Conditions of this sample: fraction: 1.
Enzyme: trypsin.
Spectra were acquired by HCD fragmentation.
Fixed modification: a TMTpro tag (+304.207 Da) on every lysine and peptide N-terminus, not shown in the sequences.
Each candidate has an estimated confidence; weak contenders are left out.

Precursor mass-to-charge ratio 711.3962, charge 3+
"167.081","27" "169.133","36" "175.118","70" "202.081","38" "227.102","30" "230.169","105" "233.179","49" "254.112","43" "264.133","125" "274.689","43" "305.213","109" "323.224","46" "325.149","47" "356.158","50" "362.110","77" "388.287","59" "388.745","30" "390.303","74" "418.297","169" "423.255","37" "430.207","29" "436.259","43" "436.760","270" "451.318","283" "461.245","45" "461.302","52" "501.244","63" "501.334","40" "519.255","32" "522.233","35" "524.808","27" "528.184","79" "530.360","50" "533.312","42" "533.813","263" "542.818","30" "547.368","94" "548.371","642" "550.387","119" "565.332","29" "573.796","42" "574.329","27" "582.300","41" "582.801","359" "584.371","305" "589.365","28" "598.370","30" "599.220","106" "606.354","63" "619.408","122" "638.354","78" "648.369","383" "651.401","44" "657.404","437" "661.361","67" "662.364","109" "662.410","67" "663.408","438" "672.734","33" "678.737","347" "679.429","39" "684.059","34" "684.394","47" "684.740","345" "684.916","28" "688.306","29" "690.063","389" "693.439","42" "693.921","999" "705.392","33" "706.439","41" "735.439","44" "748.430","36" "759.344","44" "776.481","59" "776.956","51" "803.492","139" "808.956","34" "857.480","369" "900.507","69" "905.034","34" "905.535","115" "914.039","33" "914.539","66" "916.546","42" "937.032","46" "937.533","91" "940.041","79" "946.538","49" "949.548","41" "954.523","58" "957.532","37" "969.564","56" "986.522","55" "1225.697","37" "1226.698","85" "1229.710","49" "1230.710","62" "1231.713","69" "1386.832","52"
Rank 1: LM[Oxidation]T[Phospho]PKPVSIATNR
Match confidence: 99%
Could also be: n/a
Chemical formula: C78[13C]14H161N20[15N]4O28PS
Monoisotopic mass: 2131.1722 Da
Mass error: -2.5 ppm
Bonds covered: 8 of 12
Labelled peaks: 175.118: y1+; 305.213: cleaved tag; 390.303: a1+; 418.297: b1+; 461.245: y4+; 501.334: b2-CH4SO+; 565.332: b2+; 574.329: y5+; 589.365: b5-H3PO4++; 638.354: b5++; 648.369: b3-H3PO4+; 661.361: y6+; 678.737: prec-H3PO4+++; 684.916: y10-H2O++; 690.063: prec-CH4SO+++; 693.921: y10++; 705.392: prec-H2O+++; 735.439: y11-H3PO4++; 808.956: y12-H3PO4++; 857.480: y8+; 1386.832: y10+